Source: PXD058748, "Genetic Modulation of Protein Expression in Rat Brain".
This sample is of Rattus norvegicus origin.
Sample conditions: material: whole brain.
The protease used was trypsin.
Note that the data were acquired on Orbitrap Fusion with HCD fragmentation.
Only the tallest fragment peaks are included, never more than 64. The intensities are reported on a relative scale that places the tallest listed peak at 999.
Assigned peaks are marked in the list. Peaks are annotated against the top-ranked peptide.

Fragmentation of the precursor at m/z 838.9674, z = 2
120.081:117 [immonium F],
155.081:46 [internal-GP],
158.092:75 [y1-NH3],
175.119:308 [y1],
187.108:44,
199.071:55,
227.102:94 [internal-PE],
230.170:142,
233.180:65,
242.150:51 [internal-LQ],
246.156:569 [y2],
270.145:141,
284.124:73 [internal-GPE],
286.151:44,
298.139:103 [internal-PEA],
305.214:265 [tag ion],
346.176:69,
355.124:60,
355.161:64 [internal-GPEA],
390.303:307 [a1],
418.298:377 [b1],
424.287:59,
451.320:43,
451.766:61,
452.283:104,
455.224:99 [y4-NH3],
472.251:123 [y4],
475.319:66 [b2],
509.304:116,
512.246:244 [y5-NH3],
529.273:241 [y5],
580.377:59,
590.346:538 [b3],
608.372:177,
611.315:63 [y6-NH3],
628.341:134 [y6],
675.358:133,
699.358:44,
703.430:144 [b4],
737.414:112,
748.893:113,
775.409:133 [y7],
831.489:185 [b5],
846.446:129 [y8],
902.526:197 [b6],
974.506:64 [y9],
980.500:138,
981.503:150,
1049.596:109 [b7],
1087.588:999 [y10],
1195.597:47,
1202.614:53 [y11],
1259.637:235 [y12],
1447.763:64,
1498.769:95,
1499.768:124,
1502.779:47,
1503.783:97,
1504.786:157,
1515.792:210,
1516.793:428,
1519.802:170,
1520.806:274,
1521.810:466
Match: [+304.2071]-IGDLQAFVGPEAR, probability 0.99
Modifications: a TMTpro tag on the N-terminus
Elemental formula: C69[13C]7H122N18[15N]2O22
Mass error: -0.9 ppm
Matched intensity: 60%
Bonds covered: 11 of 12
Precursor neutral mass: 1675.920 Da